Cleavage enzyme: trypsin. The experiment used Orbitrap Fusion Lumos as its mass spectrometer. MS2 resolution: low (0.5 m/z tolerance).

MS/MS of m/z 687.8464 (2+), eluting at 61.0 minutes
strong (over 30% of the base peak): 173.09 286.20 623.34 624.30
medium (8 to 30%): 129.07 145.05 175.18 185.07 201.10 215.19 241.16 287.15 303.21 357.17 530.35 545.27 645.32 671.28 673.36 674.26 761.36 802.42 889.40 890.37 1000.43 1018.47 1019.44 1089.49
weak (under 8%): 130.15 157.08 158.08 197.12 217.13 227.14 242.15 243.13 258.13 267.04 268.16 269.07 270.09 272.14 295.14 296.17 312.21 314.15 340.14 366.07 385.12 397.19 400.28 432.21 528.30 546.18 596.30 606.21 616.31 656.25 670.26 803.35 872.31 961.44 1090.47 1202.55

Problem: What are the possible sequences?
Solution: [+43.0058]-ELAESEGAIERK
Match confidence: 85%

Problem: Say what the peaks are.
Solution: 129.07 [y1-H2O]; 145.05 [a1]; 173.09 [b1]; 258.13 [a2]; 268.16 [b2-H2O]; 269.07 [b2-NH3]; 286.20 [b2]; 303.21 [y2]; 340.14 [b3-NH3]; 357.17 [b3]; 432.21 [y3]; 528.30 [y4-NH3]; 545.27 [y4 or a5]; 616.31 [y5]; 656.25 [y6-NH3]; 673.36 [y6]; 674.26 [y6 isotope]; 802.42 [y7]; 803.35 [y7 isotope]; 889.40 [y8]; 1000.43 [y9-H2O]; 1018.47 [y9]; 1019.44 [y9 isotope]; 1089.49 [y10]; 1090.47 [y10 isotope]; 1202.55 [y11]